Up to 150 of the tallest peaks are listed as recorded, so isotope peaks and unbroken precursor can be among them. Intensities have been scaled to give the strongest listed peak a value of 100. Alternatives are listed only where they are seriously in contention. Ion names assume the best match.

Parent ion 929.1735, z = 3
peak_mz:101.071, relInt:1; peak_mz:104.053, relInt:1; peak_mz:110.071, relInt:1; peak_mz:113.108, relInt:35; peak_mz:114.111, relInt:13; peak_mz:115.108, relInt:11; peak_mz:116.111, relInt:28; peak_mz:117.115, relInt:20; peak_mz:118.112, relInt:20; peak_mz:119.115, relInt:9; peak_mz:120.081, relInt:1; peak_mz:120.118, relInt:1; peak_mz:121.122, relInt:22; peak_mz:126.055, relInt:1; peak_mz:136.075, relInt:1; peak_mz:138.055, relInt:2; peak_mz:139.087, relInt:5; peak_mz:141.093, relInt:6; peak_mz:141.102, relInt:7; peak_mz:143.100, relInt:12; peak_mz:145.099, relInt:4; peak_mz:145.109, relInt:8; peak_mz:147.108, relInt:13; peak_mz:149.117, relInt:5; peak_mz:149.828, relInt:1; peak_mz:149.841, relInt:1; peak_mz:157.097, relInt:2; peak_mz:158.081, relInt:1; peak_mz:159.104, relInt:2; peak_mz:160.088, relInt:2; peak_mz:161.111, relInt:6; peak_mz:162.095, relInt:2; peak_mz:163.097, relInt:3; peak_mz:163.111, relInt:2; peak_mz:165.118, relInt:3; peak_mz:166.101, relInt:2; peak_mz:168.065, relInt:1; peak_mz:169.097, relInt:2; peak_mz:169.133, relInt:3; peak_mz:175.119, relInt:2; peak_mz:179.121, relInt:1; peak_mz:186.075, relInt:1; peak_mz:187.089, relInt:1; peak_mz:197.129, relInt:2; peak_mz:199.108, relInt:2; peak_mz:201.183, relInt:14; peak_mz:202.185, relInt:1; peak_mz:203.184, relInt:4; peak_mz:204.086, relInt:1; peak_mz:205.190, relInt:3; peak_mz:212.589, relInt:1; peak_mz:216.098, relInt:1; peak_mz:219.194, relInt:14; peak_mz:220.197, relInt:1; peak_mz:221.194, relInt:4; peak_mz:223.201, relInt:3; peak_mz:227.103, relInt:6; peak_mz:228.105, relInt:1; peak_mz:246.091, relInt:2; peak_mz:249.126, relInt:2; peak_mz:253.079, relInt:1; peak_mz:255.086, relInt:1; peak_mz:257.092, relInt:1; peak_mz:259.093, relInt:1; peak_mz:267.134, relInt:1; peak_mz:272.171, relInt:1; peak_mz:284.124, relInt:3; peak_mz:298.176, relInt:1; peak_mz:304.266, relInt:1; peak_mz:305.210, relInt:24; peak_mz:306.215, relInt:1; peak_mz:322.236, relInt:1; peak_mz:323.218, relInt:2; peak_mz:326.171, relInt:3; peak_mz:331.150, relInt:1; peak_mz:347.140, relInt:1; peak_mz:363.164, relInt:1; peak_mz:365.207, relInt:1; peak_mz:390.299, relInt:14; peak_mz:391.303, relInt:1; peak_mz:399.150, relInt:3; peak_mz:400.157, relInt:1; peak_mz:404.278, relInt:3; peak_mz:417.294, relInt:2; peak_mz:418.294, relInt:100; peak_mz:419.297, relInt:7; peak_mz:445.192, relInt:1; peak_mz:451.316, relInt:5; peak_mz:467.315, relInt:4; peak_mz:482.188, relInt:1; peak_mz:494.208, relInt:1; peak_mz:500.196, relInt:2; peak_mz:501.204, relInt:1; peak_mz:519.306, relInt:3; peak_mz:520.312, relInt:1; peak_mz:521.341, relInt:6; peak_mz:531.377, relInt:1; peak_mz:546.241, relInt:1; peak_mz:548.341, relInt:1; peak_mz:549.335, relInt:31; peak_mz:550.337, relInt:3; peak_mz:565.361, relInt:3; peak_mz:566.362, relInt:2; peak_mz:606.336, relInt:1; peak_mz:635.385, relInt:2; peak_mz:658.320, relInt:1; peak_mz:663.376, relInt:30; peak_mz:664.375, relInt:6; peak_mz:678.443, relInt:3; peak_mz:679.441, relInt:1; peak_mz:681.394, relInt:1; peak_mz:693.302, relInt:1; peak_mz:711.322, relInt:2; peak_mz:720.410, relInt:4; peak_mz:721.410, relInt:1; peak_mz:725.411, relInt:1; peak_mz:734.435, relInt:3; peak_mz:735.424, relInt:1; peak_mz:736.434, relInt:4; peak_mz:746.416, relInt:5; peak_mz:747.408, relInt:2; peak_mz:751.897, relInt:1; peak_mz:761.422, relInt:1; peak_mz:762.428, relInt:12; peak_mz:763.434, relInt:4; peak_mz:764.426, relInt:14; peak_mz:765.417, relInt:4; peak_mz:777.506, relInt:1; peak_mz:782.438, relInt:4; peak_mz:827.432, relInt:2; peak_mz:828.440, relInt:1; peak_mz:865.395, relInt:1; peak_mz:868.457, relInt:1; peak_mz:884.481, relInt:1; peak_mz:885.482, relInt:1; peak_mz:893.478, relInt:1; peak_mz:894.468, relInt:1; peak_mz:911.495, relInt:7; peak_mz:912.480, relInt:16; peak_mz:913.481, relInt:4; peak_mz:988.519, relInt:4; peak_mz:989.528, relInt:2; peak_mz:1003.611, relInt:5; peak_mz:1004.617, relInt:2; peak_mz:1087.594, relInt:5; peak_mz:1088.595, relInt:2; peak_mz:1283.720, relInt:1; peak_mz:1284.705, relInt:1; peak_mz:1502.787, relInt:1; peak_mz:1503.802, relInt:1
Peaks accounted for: 113.11: tag reporter | 114.11: tag reporter | 115.11: tag reporter | 116.11: tag reporter | 117.12: tag reporter | 118.11: tag reporter | 119.12: tag reporter | 120.12: tag reporter | 121.12: tag reporter | 305.21: tag ion | 306.22: tag ion isotope | 404.28: b1 | 451.32: y1 | 519.31: b2 | 520.31: b2 isotope | 548.34: y2-NH3 | 565.36: y2 | 606.34: b3 | 678.44: y3 | 679.44: y3 isotope | 734.44: a5 | 751.90: y11 2+ | 762.43: b5 | 763.43: b5 isotope | 777.51: y4 | 988.52: b7 | 989.53: b7 isotope | 1003.61: y6 | 1004.62: y6 isotope | 1087.59: b8 | 1088.60: b8 isotope | 1283.72: b10 | 1502.79: y11 | 1503.80: y11 isotope
Peptide matches: {"(itraq8)-VDSGVPEVPVPADDTPEVLNK(itraq8)": "highly likely"}
Calculated monoisotopic mass: 2784.5007 Da
Cleavages seen: 12 of 20
From protein: Phosphatidate cytidylyltransferase (A0A3Q1GF35)
Residues: 117-137
Protein's organism: Acanthochromis polyacanthus
Order not shown by the fragments: G4-V5, P6-E7, P9-V10, P11-T15, P16-E17

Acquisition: Sampled organism(s): Acanthochromis polyacanthus. Sample conditions: material: whole brain; time: juvenile, 5 weeks old; extract: protein, tryptic peptides, SCX fractionated; mixed channels: control and elevated CO2 (short-term, long-term, inter-generational) for sensitive and tolerant parental phenotypes. Protein cleavage by trypsin. The experiment used Q Exactive HF as its mass spectrometer.